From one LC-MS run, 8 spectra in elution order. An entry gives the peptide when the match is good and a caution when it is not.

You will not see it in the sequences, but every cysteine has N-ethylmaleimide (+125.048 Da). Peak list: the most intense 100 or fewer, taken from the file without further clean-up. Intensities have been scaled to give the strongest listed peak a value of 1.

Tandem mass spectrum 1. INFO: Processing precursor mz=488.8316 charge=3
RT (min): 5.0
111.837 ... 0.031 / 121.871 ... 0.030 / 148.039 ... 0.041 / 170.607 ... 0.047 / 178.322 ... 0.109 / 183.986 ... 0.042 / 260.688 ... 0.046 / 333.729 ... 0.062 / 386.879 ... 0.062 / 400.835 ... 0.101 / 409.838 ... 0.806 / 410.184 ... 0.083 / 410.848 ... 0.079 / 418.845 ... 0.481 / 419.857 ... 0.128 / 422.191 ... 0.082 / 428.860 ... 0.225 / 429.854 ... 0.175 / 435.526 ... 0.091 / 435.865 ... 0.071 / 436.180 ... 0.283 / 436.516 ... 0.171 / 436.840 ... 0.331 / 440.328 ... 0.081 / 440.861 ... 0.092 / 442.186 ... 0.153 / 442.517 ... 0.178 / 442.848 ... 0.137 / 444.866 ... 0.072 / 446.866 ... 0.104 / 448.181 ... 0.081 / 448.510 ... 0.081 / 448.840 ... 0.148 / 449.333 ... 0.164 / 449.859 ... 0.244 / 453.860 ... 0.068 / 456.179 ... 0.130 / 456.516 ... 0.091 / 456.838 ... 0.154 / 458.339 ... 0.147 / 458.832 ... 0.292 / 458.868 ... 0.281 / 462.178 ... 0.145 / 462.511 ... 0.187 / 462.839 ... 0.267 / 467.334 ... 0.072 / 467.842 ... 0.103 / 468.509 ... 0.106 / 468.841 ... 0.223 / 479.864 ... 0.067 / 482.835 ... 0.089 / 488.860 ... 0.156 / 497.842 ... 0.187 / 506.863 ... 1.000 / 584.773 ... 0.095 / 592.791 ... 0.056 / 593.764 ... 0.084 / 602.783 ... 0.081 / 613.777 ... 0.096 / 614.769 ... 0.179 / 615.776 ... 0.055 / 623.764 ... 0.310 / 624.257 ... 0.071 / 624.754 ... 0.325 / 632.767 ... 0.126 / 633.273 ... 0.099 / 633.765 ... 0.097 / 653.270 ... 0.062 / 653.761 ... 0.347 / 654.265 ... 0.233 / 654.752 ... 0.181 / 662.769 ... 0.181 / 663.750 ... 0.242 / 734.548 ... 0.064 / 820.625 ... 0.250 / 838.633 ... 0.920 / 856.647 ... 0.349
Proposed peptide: none found

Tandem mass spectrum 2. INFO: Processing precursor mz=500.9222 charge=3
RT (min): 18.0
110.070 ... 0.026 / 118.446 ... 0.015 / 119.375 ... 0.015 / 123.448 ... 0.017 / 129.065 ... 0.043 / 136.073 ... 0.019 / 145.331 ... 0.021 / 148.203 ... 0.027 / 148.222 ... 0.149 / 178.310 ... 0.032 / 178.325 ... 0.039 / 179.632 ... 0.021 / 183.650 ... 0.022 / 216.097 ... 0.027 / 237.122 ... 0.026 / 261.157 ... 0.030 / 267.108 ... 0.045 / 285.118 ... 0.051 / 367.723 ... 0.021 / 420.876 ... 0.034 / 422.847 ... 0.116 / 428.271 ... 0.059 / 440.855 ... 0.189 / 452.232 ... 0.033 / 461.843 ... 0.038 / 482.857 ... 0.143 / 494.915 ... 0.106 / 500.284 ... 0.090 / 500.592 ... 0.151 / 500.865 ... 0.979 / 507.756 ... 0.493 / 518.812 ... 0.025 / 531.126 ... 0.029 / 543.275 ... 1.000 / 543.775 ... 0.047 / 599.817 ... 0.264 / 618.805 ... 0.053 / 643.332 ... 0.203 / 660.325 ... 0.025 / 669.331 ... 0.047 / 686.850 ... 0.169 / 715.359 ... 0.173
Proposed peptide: AGSSIAGAQSGADRPR
How sure: high
Other contenders: none
Peak identities:
* 543.275 = y11^2
* 507.756 = y10^2
* 599.817 = y12^2
* 643.332 = y13^2
* 715.359 = y15^2
* 686.850 = y14^2
* 494.915 = precursor-H2O^3
* 428.271 = y3
* 285.118 = b4-H2O
* 543.775 = y11^2 isotope
* 129.065 = b2
* 216.097 = b3

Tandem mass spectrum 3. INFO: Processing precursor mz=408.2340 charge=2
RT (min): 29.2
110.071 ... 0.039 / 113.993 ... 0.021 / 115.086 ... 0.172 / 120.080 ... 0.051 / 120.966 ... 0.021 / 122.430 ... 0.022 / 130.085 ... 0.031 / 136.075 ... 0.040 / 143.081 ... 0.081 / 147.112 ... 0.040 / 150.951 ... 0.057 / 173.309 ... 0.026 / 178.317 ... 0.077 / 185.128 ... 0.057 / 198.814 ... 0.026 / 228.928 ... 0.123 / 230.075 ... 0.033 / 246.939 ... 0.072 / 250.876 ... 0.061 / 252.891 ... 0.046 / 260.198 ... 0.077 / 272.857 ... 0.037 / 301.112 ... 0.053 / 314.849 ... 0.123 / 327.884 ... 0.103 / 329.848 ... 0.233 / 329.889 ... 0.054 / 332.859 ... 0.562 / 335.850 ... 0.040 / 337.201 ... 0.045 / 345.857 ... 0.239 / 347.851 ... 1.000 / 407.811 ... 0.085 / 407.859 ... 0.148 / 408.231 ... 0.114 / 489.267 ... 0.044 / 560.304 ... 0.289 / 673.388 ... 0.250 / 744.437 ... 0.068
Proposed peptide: AALANDLK
How sure: high
Other contenders: none
Peak identities:
* 560.304 = y5
* 673.388 = y6
* 115.086 = a2
* 143.081 = b2
* 260.198 = y2
* 744.437 = y7
* 301.112 = AND internal
* 337.201 = y6^2
* 489.267 = y4
* 147.112 = y1
* 130.085 = y1-NH3

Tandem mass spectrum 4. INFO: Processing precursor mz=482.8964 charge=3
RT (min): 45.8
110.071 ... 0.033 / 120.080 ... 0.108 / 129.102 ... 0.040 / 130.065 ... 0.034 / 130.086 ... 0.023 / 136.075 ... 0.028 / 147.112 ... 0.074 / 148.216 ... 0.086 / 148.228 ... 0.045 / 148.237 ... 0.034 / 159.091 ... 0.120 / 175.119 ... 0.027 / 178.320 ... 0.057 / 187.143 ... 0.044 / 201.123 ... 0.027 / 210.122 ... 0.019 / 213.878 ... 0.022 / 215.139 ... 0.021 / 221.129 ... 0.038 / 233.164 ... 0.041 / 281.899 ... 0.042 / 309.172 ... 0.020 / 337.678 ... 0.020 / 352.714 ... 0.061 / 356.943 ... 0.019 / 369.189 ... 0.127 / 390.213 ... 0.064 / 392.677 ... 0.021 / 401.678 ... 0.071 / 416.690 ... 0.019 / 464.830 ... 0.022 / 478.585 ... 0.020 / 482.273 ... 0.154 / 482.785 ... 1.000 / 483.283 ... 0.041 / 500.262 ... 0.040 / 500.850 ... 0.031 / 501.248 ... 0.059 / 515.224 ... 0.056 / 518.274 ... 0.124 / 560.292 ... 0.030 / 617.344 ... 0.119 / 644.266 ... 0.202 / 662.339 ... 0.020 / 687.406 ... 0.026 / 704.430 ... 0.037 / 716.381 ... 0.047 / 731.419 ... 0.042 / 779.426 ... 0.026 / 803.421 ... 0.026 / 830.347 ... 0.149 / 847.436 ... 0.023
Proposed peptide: GREGDEWVQGWK
How sure: high
Other contenders: none
Peak identities:
* 644.266 = b6
* 830.347 = b7
* 518.274 = y4
* 159.091 = imm(W)
* 617.344 = y5
* 147.112 = y1
* 390.213 = y3
* 501.248 = y4-NH3
* 515.224 = b5
* 129.102 = y1-H2O
* 500.262 = y4-H2O
* 803.421 = y6
* 130.086 = y1-NH3
* 309.172 = y5^2

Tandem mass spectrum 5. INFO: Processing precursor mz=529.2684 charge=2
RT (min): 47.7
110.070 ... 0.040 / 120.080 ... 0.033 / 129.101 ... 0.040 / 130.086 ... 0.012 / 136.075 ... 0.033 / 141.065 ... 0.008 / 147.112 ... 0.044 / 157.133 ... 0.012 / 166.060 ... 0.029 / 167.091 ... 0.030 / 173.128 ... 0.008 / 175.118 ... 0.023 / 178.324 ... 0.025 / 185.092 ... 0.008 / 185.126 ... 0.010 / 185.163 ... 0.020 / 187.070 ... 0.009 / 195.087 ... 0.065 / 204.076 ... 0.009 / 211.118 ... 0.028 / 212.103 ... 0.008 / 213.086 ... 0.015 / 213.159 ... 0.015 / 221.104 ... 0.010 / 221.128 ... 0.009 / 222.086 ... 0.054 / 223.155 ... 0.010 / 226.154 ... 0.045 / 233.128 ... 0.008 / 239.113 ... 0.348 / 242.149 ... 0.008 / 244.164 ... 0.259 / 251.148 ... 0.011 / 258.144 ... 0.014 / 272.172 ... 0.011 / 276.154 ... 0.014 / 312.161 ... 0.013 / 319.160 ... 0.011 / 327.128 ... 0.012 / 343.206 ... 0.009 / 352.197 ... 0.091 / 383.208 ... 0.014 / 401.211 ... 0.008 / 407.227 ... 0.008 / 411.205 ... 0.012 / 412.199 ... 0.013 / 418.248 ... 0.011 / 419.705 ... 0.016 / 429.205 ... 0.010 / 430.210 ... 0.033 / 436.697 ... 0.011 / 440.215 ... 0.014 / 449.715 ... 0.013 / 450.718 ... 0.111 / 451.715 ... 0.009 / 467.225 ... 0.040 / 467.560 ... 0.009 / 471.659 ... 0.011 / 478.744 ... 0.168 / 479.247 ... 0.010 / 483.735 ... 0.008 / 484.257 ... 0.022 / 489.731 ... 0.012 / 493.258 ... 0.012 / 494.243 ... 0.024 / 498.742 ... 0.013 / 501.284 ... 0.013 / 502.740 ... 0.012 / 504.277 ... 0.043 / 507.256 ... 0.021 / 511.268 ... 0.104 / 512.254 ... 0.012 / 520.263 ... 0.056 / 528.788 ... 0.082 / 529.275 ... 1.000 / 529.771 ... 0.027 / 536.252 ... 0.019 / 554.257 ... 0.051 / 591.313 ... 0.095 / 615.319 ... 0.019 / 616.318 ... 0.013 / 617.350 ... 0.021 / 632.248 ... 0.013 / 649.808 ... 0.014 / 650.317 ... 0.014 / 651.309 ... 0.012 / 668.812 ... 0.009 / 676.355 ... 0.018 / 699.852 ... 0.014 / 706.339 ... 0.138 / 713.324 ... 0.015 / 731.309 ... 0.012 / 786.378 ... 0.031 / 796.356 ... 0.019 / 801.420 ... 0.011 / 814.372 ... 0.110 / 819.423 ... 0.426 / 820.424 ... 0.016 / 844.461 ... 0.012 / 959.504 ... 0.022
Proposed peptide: no reliable match

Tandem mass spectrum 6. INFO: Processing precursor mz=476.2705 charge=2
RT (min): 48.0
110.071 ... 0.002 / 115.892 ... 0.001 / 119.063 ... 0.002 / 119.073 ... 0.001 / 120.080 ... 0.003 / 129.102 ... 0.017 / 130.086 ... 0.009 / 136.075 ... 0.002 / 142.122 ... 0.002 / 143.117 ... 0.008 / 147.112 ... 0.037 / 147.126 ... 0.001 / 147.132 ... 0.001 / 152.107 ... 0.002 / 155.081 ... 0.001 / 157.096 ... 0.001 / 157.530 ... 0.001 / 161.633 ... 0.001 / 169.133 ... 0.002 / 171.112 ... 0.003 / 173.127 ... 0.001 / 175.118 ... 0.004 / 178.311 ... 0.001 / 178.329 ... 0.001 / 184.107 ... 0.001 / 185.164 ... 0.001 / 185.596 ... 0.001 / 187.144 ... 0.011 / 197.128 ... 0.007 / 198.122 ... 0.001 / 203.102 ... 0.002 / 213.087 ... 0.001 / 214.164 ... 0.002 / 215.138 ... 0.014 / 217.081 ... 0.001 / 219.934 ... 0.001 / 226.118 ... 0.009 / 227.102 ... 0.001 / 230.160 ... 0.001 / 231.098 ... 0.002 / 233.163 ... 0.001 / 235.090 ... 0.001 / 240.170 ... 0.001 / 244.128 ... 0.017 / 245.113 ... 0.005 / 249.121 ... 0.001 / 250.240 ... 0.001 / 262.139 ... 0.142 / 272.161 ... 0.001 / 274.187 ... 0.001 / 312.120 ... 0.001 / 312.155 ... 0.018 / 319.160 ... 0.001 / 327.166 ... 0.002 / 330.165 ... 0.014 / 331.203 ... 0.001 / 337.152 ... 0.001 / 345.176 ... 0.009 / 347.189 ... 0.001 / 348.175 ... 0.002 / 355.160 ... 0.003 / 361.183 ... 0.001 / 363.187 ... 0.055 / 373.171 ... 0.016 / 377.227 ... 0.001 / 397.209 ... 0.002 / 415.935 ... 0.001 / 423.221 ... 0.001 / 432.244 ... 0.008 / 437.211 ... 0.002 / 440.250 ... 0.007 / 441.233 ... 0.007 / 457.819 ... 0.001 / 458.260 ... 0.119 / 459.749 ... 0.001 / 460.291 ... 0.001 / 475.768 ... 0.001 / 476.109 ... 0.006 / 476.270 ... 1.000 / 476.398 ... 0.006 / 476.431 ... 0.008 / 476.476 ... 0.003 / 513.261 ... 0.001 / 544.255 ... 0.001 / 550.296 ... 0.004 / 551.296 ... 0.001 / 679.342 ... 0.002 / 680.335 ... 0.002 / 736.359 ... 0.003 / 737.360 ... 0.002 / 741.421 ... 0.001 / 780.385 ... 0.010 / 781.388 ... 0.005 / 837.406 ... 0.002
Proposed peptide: none found

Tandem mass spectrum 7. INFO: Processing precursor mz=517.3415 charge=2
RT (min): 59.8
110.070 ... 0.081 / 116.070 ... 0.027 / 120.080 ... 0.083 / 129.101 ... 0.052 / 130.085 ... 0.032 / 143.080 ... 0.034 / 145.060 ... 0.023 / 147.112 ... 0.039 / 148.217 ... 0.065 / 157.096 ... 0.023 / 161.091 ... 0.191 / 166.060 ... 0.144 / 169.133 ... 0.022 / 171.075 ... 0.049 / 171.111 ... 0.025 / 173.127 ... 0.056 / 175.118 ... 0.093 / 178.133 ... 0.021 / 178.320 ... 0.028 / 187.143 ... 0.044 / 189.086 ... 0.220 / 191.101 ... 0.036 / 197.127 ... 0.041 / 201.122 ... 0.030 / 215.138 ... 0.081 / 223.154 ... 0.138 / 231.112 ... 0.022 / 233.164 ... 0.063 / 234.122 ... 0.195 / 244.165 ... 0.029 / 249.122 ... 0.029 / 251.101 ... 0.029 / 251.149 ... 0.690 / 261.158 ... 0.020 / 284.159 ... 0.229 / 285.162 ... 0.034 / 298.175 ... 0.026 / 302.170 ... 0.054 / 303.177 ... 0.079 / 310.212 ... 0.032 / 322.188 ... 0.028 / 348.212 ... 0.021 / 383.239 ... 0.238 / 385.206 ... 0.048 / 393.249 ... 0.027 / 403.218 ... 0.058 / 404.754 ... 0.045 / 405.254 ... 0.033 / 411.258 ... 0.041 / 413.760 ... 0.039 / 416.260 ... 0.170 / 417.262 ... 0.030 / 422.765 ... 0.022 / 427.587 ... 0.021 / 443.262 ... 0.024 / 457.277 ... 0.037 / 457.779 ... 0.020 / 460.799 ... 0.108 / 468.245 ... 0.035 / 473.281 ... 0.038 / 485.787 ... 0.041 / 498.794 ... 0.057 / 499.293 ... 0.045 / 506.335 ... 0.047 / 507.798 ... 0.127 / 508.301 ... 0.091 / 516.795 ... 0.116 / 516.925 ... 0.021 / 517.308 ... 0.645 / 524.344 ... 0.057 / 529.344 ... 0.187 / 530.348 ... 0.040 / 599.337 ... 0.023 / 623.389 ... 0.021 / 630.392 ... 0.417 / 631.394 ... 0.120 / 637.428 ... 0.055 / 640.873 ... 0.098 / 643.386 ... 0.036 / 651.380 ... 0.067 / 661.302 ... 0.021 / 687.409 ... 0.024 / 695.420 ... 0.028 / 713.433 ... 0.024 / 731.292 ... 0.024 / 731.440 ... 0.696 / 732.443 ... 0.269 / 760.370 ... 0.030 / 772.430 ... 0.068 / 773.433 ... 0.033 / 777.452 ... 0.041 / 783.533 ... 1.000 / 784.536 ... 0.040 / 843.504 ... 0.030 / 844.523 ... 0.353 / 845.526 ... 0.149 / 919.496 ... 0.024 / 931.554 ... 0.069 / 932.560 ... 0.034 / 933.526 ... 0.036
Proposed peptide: LHPVLTLLK
How sure: very low
Other contenders: none
Peak identities:
* 783.533 = y7
* 251.149 = b2
* 223.154 = a2
* 460.799 = y8^2
* 110.070 = imm(H)
* 524.344 = PVLTL internal
* 637.428 = PVLTLL internal
* 129.101 = y1-H2O
* 411.258 = PVLT internal
* 784.536 = y7 isotope
* 147.112 = y1
* 643.386 = b6-H2O
* 130.085 = y1-NH3
* 310.212 = PVL internal

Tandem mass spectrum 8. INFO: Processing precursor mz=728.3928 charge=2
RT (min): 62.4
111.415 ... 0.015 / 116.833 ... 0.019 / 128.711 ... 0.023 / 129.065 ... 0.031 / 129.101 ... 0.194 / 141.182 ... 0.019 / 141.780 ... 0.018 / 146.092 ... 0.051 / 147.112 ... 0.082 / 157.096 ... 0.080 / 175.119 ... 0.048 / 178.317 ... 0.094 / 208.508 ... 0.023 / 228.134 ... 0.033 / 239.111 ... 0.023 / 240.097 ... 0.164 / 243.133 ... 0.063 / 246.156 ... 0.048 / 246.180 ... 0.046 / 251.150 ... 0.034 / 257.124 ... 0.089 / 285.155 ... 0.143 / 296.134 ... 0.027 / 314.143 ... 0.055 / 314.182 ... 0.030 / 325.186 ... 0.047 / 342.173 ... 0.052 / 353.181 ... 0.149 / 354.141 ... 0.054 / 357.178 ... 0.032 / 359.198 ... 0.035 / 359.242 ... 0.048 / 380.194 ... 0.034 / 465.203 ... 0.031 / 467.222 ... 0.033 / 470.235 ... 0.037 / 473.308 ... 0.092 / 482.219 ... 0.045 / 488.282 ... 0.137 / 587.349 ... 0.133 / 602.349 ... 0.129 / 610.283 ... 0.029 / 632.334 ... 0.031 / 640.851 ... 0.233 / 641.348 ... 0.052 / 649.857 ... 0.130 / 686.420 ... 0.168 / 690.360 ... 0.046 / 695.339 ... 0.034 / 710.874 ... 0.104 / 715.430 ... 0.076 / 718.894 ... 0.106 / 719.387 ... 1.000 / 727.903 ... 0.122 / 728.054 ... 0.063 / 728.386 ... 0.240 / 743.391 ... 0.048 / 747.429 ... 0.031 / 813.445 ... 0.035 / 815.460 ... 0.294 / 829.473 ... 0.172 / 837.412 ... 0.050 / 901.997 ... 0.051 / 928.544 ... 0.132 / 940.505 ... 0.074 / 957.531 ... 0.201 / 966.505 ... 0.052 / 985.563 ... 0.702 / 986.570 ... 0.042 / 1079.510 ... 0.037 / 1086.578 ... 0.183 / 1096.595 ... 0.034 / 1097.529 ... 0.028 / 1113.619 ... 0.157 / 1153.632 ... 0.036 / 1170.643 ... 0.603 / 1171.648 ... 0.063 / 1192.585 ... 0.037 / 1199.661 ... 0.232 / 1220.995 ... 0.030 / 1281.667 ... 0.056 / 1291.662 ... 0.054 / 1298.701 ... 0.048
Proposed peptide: QQLEQNIENLVK
How sure: very high
Other contenders: none
Peak identities:
* 719.387 = precursor-H2O^2
* 1199.661 = y10
* 957.531 = y8
* 129.101 = y1-H2O
* 1086.578 = y9
* 829.473 = y7
* 240.097 = b2-NH3
* 353.181 = b3-NH3
* 602.349 = y5
* 473.308 = y4
* 257.124 = b2
* 147.112 = y1
* 715.430 = y6
* 940.505 = y8-NH3
* 1291.662 = b11-H2O
* 837.412 = b7-NH3
* 246.180 = y2
* 482.219 = b4-NH3
* 1079.510 = b9-H2O
* 1192.585 = b10-H2O
* 357.178 = NIE internal
* 610.283 = b5-NH3
* 1097.529 = b9
* 239.111 = b2-H2O

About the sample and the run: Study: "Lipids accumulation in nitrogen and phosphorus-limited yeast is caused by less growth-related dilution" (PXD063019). The study's record names Yarrowia lipolytica and Rhodotorula toruloides. Sample conditions: strain: IFO0880; material: cells; method: label-free data-dependent acquisition, Orbitrap Fusion Lumos. The digestion used trypsin. Precursor fragmentation: HCD.